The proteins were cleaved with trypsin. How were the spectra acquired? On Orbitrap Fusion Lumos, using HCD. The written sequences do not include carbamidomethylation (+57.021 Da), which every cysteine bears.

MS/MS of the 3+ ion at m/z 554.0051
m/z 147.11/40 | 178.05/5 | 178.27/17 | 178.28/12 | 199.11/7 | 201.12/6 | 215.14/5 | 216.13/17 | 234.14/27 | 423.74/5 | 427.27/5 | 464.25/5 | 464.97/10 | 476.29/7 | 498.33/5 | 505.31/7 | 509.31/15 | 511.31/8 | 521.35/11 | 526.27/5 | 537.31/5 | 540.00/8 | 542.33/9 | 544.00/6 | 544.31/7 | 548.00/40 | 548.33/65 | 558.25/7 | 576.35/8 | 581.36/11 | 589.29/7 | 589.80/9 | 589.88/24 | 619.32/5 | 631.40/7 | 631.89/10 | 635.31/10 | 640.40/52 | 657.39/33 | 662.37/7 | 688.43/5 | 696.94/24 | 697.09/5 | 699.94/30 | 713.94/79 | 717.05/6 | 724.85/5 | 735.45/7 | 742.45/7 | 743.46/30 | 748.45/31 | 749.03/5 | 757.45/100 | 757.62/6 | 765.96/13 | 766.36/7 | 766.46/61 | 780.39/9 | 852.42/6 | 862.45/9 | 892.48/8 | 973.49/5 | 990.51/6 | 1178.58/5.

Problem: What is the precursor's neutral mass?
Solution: Applying (m/z − 1.00728) × 3 yields 1658.993 Da.

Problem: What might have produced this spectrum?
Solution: [-17.0265]-QGVLTHGRVRLLLSK, 0.99

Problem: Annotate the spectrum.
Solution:
* 147.11 = y1+
* 234.14 = y2+
* 521.35 = y9++
* 589.88 = y10++
* 640.40 = y11++
* 696.94 = y12++
* 464.97 = y12+++
* 619.32 = b6+
* 544.31 = b10++
* 657.39 = b12++
* 713.94 = b13++
* 757.45 = b14++
* 216.13 = y2-H2O+
* 581.36 = y10-NH3++
* 631.40 = y11-H2O++
* 631.89 = y11-NH3++
* 688.43 = y12-NH3++
* 464.25 = b5-H2O+
* 748.45 = b14-H2O++
* 548.00 = prec-H2O+++
* 548.33 = prec-NH3+++
* 201.12 = int. LS
* 215.14 = int. LT